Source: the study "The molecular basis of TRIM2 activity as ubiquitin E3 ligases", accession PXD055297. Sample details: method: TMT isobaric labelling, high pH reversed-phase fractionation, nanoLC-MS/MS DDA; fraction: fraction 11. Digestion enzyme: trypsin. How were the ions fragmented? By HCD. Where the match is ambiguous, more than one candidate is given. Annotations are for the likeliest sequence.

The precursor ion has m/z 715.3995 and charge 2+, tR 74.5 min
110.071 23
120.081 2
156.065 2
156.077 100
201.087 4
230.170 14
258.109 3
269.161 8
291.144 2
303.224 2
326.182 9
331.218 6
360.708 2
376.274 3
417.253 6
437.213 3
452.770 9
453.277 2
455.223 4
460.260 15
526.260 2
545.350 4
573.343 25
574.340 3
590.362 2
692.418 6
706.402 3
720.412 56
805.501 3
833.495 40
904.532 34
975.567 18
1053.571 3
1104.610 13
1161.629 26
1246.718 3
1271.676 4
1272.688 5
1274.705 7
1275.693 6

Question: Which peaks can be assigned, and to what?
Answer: imm H at 110.071; imm F at 120.081; y1 at 156.077; internal-AE at 201.087; whole tag at 230.170; internal-AEG at 258.109; y2 at 269.161; a1 at 303.224; y3 at 326.182; b1 at 331.218; y4-H2O at 437.213; y4 at 455.223; b2 at 460.260; y5 at 526.260; a3 at 545.350; b3 at 573.343; a4 at 692.418; b4 at 720.412; a5 at 805.501; b5 at 833.495; b6 at 904.532; b7 at 975.567; b8 at 1104.610; b9 at 1161.629; a10 at 1246.718; b10 at 1274.705

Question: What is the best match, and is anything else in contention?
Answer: {"[+229.1629]-TELFIAAEGIH": 0.99}

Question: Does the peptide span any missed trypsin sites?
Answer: There are none.

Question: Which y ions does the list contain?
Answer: y1, y2, y3, y4 and y5.